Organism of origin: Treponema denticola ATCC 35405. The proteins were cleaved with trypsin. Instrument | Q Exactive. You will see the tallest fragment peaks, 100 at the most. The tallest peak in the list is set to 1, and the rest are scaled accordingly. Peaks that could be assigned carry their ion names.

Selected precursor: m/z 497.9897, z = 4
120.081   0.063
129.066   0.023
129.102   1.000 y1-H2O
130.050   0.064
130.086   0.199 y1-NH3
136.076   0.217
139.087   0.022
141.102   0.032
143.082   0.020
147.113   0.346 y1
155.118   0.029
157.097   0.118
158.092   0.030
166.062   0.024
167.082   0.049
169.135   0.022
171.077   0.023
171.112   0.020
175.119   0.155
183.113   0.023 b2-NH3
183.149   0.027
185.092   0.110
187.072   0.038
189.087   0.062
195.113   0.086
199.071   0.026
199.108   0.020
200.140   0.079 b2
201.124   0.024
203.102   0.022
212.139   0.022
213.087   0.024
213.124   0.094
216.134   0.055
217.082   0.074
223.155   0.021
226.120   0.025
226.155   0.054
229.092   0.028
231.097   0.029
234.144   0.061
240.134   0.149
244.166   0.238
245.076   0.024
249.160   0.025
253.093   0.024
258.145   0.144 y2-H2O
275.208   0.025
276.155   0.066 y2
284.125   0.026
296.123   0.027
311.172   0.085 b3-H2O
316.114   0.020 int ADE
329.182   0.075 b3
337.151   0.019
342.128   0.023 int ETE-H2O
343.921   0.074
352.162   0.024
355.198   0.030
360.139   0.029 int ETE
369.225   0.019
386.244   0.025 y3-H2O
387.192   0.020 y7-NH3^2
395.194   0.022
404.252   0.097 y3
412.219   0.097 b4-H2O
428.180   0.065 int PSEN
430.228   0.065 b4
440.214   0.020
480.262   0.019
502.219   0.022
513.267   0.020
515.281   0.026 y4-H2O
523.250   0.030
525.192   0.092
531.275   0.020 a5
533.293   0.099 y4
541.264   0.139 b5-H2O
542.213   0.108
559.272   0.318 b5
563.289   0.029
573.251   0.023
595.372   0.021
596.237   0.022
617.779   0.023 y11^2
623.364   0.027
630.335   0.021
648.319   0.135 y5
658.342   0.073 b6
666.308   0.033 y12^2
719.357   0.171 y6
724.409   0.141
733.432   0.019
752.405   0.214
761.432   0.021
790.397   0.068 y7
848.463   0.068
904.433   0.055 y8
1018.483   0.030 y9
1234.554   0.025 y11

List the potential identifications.
- KAETEVPSENNAADEKEK - 99%

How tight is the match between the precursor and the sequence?
theoretical_mz=497.9906; error=-1.9 ppm.

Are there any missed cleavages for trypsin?
2 missed: after K1 and K16.

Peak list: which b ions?
b2, b3, b4, b5 and b6.